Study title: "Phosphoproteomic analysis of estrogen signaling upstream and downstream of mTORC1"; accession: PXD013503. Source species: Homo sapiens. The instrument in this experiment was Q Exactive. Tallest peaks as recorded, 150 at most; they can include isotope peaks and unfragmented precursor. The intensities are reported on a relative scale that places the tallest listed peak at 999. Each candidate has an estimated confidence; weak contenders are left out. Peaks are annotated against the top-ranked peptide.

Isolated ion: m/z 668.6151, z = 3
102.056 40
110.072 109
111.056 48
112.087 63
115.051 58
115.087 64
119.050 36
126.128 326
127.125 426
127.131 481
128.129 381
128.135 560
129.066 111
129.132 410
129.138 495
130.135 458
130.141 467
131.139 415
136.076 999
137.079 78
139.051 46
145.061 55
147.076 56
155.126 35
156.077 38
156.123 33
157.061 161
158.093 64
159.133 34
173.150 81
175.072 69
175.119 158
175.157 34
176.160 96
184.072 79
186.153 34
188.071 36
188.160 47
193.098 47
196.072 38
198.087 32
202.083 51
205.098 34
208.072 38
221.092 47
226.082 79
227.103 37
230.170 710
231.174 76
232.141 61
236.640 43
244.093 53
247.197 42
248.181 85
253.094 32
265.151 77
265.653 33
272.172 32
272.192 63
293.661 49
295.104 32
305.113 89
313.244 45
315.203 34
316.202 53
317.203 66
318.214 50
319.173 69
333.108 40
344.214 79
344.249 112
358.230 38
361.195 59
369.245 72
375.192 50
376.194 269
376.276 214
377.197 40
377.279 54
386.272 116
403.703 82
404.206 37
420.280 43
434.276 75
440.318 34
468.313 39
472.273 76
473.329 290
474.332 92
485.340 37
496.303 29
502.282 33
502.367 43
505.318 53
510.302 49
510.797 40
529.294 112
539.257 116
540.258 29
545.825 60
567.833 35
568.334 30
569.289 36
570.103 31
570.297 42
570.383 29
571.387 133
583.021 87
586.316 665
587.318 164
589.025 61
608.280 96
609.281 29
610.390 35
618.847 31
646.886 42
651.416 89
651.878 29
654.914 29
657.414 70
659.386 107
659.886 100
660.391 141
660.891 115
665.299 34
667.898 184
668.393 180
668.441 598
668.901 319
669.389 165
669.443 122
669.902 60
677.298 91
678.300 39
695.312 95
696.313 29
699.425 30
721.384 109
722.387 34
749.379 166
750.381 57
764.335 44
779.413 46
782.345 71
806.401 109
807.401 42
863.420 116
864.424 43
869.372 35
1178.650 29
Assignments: 175.119 (y1+); 232.141 (y2+); 319.173 (y3+); 376.194 (y4+); 539.257 (y5+); 344.214 (b1+); 472.273 (b2+); 529.294 (b3+); 586.316 (b4+); 749.379 (b5+); 806.401 (b6+); 863.420 (b7+); 158.093 (y1-NH3+); 608.280 (y6-H3PO4+); 695.312 (y7-H3PO4+); 782.345 (y8-H3PO4+); 869.372 (y9-H3PO4+); 569.289 (b4-NH3+); 721.384 (a5+); 184.072 (internal GGS-H2O); 202.083 (internal GGS); 112.087 (immonium R-NH3); 136.076 (immonium Y); 230.170 (intact tag); 126.128 (reporter ion); 127.125 (reporter ion); 127.131 (reporter ion); 128.129 (reporter ion); 128.135 (reporter ion); 129.132 (reporter ion); 129.138 (reporter ion); 130.135 (reporter ion); 130.141 (reporter ion); 131.139 (reporter ion); 137.079 (immonium Y 13C); 231.174 (intact tag 13C); 377.197 (y4+ 13C); 540.258 (y5+ 13C); 587.318 (b4+ 13C); 609.281 (y6-H3PO4+ 13C); 696.313 (y7-H3PO4+ 13C); 722.387 (a5+ 13C); 750.381 (b5+ 13C); 807.401 (b6+ 13C); 864.424 (b7+ 13C)
Candidate peptides: {"[+229.1629]-NQGGYGGSSSSSS[+79.9663]YGSGR": "80%", "[+229.1629]-NQGGYGGSSSSS[+79.9663]SYGSGR": "10%"}